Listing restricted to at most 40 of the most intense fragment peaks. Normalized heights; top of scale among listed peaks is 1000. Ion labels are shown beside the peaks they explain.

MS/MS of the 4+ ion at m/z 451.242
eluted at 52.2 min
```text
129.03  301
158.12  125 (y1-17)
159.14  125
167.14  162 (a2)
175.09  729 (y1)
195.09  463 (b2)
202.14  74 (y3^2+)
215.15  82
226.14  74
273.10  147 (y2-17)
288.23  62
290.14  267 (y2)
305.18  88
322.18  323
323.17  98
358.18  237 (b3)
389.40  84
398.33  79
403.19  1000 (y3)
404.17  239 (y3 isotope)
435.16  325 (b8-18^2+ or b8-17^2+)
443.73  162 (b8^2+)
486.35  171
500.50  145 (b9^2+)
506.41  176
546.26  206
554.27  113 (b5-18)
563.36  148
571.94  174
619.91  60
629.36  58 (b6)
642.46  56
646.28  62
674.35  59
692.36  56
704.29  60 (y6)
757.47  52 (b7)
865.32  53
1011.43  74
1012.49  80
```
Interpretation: GHYTIGKEIVDSVLDR
Confidence: 0.99
Could also be: none
Modifications: none
Calculated mass: 1800.9370 Da
Observed mass: 1800.939 Da

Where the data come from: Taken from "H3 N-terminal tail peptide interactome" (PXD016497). The sample comes from Xenopus laevis. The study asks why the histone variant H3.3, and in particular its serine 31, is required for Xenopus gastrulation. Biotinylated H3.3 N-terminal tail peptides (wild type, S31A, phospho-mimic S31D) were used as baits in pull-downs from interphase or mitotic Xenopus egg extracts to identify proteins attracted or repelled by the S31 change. Digestion protease: trypsin. Instrument and fragmentation method: Orbitrap Fusion, HCD. Low-resolution MS/MS; allow 0.5 m/z on fragment masses.